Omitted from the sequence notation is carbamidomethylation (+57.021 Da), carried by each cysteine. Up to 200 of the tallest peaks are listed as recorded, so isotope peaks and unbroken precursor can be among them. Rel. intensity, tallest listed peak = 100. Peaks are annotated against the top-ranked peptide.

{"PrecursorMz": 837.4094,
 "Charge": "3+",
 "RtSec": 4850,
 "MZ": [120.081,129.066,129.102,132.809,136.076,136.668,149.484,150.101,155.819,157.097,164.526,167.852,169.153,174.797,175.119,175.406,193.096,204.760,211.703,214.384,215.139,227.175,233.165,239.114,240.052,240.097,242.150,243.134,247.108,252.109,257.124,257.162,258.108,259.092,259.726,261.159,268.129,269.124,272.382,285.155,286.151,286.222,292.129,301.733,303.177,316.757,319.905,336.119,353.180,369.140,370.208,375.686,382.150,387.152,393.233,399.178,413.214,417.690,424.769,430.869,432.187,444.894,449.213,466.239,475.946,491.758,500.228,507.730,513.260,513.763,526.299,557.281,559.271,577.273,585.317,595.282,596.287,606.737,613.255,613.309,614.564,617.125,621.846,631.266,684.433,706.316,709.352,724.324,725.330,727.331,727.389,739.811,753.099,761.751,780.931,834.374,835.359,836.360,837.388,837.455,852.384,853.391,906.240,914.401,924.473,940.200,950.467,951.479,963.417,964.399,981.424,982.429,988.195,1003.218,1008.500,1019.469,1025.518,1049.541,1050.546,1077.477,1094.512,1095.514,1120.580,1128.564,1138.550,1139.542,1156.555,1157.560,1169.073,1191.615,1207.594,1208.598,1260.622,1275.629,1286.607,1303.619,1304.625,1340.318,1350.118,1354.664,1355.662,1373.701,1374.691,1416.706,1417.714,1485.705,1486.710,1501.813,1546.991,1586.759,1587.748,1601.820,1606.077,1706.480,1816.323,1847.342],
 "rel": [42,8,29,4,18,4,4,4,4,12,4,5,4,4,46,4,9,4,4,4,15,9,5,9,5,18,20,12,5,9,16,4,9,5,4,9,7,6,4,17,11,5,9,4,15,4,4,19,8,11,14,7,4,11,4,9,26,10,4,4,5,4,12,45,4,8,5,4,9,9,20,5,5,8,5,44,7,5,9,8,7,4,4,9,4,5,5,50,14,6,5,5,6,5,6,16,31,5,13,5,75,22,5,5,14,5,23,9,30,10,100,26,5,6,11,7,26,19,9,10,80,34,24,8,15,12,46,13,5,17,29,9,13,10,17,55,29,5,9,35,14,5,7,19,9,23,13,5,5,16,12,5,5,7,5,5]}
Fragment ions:
120.08: immonium F
129.10: a1
136.08: immonium Y
157.10: b1
175.12: y1
215.14: internal-LE-CO
227.18: internal-IL
233.17: internal-LF-CO
239.11: internal-HT
240.10: internal-EQ-H2O
242.15: internal-QL
243.13: internal-LE
252.11: internal-NH
257.12: internal-QQ
257.16: a2
258.11: internal-EQ
259.09: internal-EE
261.16: internal-LF
268.13: b2-NH3
285.16: b2
286.15: y2-NH3
292.13: internal-YQ
303.18: y2
369.14: internal-EQE-H2O
370.21: internal-QQL
387.15: internal-EQE
399.18: internal-FNH
413.21: b3
417.69: y6-H2O(2+)
449.21: y3-NH3
466.24: y3
500.23: internal-FNHT
513.26: b8(2+)
513.76: b8(2+) 13C
526.30: b4
577.27: y4-H2O
595.28: y4
596.29: y4 13C
706.32: y5-H2O
724.32: y5
725.33: y5 13C
834.37: y6-H2O
835.36: y6-NH3
836.36: y6-NH3 13C
852.38: y6
853.39: y6 13C
924.47: b7
963.42: y7-H2O
964.40: y7-NH3
981.42: y7
982.43: y7 13C
1025.52: b8
1077.48: y8-NH3
1094.51: y8
1095.51: y8 13C
1128.56: a9
1138.55: b9-H2O
1156.56: b9
1157.56: b9 13C
1207.59: y9
1208.60: y9 13C
1275.63: a10
1286.61: b10-NH3
1303.62: b10
1304.63: b10 13C
1354.66: y10
1355.66: y10 13C
1416.71: b11
1417.71: b11 13C
1485.71: y11
1486.71: y11 13C
1586.76: y12
Rank 1: [Carbamyl]-LQQLFNHTMFILEQEEYQR 99%
PTMs: carbamylation on the N-terminus; Elemental formula: C112H168N30O34S; Precursor mass error: +0.1 ppm; Share of listed intensity explained: 73%; Stretches of unproven order: F5-H7

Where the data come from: The specimen is from Homo sapiens. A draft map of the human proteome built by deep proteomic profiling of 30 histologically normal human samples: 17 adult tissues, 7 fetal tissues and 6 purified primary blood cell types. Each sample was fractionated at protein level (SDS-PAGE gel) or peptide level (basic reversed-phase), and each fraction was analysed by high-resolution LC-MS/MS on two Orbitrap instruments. Experimental condition: clinical group: histologically normal; time: adult; material: CD4+ T cells; extract: basic reversed-phase peptide fractionation; method: basic reversed-phase fractionation, LTQ Orbitrap Elite; fraction: 02. Cleaved with trypsin. Dissociation method: HCD.